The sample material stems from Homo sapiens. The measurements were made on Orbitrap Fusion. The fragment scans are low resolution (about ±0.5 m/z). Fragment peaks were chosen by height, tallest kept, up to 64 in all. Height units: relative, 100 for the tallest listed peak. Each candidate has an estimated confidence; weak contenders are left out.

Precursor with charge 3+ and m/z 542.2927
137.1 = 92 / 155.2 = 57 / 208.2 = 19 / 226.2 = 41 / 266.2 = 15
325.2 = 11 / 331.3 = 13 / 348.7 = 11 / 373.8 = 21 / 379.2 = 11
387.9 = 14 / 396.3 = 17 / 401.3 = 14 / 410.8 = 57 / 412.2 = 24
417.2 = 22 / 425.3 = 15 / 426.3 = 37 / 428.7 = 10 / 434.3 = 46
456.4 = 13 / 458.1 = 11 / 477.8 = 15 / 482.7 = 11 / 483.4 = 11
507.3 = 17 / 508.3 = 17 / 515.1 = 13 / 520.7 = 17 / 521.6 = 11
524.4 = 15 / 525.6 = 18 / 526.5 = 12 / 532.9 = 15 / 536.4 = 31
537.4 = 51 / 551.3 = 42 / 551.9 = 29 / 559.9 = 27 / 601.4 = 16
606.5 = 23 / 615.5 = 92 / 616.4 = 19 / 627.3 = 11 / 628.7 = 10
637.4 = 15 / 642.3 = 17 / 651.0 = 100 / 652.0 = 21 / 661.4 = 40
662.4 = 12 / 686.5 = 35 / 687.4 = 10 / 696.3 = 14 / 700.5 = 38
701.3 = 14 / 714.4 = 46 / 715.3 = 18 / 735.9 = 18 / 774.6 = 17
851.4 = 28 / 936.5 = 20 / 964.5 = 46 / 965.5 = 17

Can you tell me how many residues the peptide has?
The peptide has 15 residues.

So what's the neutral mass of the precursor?
1623.856 Da, calculated as (m/z − 1.00728) × 3.

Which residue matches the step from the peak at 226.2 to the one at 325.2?
That is a gap of 99.0, so it matches valine (V) (residue mass 99.1).

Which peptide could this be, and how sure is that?
1. R[+10.0083]GSNTTSHLHQAVAK[+8.0142] (99%)

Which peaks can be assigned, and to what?
b12++ = 651.0 | y1-H2O = 137.1 | b11++ = 615.5 | y1 = 155.2 | b11+++ = 410.8 | b12+++ = 434.3 | b9 = 964.5 | b7 = 714.4 | b10++ = 551.3 | y2 = 226.2 | y6 = 661.4 | b13++ = 700.5 | b8++ = 426.3 | precursor-H2O+++ = 536.4 | b8 = 851.4 | b11-H2O++ = 606.5 | b8-H2O++ = 417.2 | y2-H2O = 208.2 | b7 13C = 715.3 | b14++ = 735.9 | b5-H2O = 508.3 | b9 13C = 965.5 | y7 = 774.6 | y4 = 396.3 | y5-NH3 = 507.3 | b4 = 425.3 | y5 = 524.4 | y7++ = 387.9 | y8++ = 456.4 | y6++ = 331.3 | y6 13C = 662.4 | b6 = 627.3 | y3 = 325.2 | b7-H2O++ = 348.7

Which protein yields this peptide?
Cytochrome b-c1 complex subunit 2, mitochondrial (UQCRC2, P22695), residues 301 to 315.

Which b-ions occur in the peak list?
b4, b6, b7, b8, b9, b10, b11, b12, b13 and b14.

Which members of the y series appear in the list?
y1, y2, y3, y4, y5, y6, y7 and y8.

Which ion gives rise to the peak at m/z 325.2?
The peak at m/z 325.2 belongs to y3, i.e. the last 3 residues (VAK), charge 1+.